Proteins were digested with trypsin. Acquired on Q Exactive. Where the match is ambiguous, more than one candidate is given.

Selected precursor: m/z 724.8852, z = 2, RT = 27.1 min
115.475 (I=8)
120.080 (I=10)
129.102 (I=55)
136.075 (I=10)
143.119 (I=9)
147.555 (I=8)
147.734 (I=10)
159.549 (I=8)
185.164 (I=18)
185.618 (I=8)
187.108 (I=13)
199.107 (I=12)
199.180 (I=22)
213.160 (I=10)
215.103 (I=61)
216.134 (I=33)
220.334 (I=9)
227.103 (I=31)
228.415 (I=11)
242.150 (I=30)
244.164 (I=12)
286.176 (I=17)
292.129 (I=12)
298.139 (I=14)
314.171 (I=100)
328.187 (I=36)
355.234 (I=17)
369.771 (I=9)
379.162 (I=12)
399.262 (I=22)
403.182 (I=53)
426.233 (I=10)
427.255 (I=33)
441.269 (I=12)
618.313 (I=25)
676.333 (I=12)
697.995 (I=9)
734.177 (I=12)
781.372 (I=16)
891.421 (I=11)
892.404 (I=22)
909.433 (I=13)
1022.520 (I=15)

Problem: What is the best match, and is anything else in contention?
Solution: VDVLIQYSKPEAS - 0.99

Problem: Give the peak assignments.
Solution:
| m/z | ion |
|---|---|
| 136.08 | imm. Y |
| 185.16 | int VL-CO |
| 187.11 | a2 |
| 199.11 | int PE-CO |
| 213.16 | int VL |
| 215.10 | b2 |
| 216.13 | int SK |
| 227.10 | int PE |
| 242.15 | int IQ |
| 286.18 | a3 |
| 292.13 | int QY |
| 298.14 | int PEA |
| 314.17 | b3 |
| 328.19 | int DVL |
| 355.23 | int LIQ |
| 379.16 | int QYS |
| 399.26 | a4 |
| 403.18 | y4 |
| 426.23 | int KPEA |
| 427.26 | b4 |
| 441.27 | int DVLI |
| 618.31 | y6 |
| 781.37 | y7 |
| 891.42 | y8-H2O |
| 892.40 | y8-NH3 |
| 909.43 | y8 |
| 1022.52 | y9 |

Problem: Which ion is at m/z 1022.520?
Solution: The peak at m/z 1022.520 is assigned to y9, which represents the last 9 residues (IQYSKPEAS), charge 1+.